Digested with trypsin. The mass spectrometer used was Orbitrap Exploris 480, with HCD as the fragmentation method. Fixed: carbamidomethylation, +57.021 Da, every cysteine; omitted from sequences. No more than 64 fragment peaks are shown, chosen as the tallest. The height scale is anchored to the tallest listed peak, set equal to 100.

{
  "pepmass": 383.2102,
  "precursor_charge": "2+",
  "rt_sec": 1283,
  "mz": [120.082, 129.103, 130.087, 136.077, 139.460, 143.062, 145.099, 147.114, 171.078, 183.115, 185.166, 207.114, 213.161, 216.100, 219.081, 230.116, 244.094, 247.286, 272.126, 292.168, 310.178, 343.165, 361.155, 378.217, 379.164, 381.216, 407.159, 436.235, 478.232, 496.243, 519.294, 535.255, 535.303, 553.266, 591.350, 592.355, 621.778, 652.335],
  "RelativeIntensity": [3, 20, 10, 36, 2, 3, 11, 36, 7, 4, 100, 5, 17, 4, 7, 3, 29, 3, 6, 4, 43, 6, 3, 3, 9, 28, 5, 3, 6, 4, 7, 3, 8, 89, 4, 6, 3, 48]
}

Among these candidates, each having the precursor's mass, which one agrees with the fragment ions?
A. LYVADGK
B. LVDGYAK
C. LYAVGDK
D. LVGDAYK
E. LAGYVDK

Answer: D

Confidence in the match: 0.99
Fragment annotation: y1-H2O at 129.10 | y1-NH3 at 130.09 | immonium Y at 136.08 | y1 at 147.11 | a2 at 185.17 | b2 at 213.16 | GDA internal at 244.09 | VGD internal at 272.13 | y2-H2O at 292.17 | y2 at 310.18 | VGDA internal at 343.17 | y3 at 381.22 | GDAY internal at 407.16 | y4-H2O at 478.23 | y4 at 496.24 | y5-H2O at 535.26 | y5 at 553.27 | y6 at 652.34